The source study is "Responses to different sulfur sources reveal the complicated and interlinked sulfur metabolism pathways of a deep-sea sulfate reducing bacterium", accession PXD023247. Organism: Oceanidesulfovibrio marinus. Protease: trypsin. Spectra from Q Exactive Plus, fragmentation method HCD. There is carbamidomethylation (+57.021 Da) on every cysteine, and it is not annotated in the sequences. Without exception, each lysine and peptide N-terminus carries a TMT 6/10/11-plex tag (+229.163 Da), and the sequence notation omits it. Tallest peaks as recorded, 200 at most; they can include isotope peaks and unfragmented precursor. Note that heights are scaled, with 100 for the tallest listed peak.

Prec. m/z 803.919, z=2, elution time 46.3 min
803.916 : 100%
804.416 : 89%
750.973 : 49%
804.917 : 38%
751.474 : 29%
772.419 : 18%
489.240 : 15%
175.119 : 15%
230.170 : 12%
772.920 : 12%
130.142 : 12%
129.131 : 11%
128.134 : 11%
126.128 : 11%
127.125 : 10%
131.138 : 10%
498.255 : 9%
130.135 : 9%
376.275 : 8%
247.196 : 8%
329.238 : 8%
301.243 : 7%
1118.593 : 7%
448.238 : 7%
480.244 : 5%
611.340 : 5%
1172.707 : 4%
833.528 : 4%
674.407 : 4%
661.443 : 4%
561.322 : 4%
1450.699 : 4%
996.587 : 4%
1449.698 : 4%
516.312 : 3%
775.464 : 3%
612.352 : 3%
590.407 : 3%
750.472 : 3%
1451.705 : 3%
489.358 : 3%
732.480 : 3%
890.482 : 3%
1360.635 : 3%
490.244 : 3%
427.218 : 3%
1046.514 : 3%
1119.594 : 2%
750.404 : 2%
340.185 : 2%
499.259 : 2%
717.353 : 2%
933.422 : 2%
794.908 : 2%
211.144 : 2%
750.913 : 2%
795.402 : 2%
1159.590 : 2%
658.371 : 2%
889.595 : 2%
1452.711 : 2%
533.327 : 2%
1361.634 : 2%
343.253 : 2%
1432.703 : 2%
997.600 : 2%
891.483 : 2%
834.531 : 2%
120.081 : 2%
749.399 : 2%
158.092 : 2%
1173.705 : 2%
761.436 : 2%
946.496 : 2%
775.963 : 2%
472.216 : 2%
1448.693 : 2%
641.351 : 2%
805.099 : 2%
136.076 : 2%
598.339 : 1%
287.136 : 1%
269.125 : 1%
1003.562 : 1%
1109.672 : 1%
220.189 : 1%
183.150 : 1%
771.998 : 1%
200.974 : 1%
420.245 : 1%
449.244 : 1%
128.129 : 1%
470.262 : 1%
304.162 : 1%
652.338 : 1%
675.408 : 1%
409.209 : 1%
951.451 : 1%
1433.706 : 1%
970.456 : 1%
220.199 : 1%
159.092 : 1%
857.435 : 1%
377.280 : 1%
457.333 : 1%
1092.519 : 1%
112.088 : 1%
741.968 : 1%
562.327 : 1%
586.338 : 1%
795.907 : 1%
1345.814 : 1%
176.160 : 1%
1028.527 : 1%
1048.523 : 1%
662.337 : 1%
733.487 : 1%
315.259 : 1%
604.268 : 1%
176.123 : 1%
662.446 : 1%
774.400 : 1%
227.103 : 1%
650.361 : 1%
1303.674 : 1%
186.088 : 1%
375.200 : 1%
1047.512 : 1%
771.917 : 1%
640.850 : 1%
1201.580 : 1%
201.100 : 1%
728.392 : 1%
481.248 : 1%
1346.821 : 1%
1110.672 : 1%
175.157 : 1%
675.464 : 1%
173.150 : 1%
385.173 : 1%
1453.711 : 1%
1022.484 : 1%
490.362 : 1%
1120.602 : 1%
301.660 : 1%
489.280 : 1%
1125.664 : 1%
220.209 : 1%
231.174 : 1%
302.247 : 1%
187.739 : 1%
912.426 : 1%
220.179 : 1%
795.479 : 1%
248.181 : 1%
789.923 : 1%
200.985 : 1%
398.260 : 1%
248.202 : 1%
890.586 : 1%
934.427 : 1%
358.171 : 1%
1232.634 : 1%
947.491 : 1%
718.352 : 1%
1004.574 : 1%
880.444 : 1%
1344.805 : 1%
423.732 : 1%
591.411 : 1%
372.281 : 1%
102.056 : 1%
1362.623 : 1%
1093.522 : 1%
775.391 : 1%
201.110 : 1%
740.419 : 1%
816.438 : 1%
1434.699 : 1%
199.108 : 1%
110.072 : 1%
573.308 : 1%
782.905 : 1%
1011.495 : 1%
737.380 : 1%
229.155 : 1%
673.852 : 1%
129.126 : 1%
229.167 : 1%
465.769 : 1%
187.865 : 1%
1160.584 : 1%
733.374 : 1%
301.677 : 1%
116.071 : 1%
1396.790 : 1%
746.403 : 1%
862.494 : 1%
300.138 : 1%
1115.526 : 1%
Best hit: W[Dioxidation]ILSELDNAER
Confidence: 0.90
Also possible: none in contention
Molecular formula: C67[13C]4H112N17[15N]O24 | Theoretical neutral mass: 1605.8201 Da | Intensity explained: 56% | Bond coverage: 10 of 10 | Protein match: NADH-quinone oxidoreductase subunit D (DQK91_08940, A0A6P1ZI24) | Residues: 167-177 | Taxon: Oceanidesulfovibrio marinus
Assignments: immonium E (102.056) | immonium R-NH3 (112.088) | reporter ion (126.128) | reporter ion (127.125) | reporter ion (128.129) | reporter ion (128.134) | reporter ion (129.126) | reporter ion (129.131) | reporter ion (130.135) | reporter ion (130.142) | reporter ion (131.138) | y1-NH3 (158.092) | immonium W (159.092) | y1 (175.119) | y1 13C (176.123) | whole tag (230.170) | whole tag 13C (231.174) | y2-NH3 (287.136) | y2 (304.162) | y3-NH3 (358.171) | y3 (375.200) | a1 (420.245) | b1 (448.238) | b1 13C (449.244) | y4-NH3 (472.216) | y4 (489.240) | y4 13C (490.244) | a2 (533.327) | b2 (561.322) | b2 13C (562.327) | y5 (604.268) | b3 (674.407) | b3 13C (675.408) | y6 (717.353) | y6 13C (718.352) | b4 (761.436) | prec-H2O 2+ (794.908) | prec 2+ (803.916) | prec 2+ 13C (804.416) | prec 2+ 13C2 (804.917) | b5 (890.482) | b5 13C (891.483) | y8 (933.422) | y8 13C (934.427) | b6 (1003.562) | b6 13C (1004.574) | y9 (1046.514) | y9 13C (1047.512) | y9 13C2 (1048.523) | b7 (1118.593) | b7 13C (1119.594) | b7 13C2 (1120.602) | y10 (1159.590) | y10 13C (1160.584) | b8 (1232.634) | b9 (1303.674) | b10 (1432.703) | b10 13C (1433.706) | b10 13C2 (1434.699)